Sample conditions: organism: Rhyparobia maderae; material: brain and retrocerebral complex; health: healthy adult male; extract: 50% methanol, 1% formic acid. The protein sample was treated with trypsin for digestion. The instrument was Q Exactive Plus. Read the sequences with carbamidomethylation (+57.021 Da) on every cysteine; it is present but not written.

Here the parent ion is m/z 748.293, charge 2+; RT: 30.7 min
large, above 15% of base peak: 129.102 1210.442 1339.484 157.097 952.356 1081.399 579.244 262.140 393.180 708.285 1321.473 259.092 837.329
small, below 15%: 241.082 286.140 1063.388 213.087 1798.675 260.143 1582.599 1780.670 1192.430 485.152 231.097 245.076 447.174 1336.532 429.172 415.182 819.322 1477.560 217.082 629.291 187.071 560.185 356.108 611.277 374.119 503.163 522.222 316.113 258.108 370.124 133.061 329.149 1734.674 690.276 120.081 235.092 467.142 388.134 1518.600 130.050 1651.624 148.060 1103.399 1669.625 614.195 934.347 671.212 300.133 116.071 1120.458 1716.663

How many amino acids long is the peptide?
Peptide length = 13 residues.

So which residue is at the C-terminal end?
Aspartate, written D.

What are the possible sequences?
GVEEEDEEGEMKD
Confidence: high, 99%
Runners-up: none

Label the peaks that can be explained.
{"129.102": "a2", "157.097": "b2", "187.071": "int(EG)", "217.082": "int(ED-CO)", "231.097": "int(EE-CO)", "241.082": "int(EE-H2O)", "245.076": "int(ED)", "259.092": "int(EE)", "260.143": "int(MK)", "262.140": "y2", "286.140": "b3", "316.113": "int(EEG)", "356.108": "int(EED-H2O)", "370.124": "int(EEE-H2O)", "374.119": "int(EED)", "388.134": "int(EEE)", "393.180": "y3", "415.182": "b4", "503.163": "int(EEED)", "522.222": "y4", "579.244": "y5", "690.276": "y6-H2O", "708.285": "y6", "819.322": "y7-H2O", "837.329": "y7", "934.347": "y8-H2O", "952.356": "y8", "1063.388": "y9-H2O", "1081.399": "y9", "1103.399": "b10", "1192.430": "y10-H2O", "1210.442": "y10", "1321.473": "y11-H2O", "1339.484": "y11"}

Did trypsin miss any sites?
Yes; the enzyme missed 1, after K12.

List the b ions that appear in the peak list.
b2, b3, b4 and b10.

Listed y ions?
y2, y3, y4, y5, y6, y7, y8, y9, y10 and y11.

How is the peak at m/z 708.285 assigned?
The peak at m/z 708.285 is assigned to y6, which represents the last 6 residues (EGEMKD), charge 1+.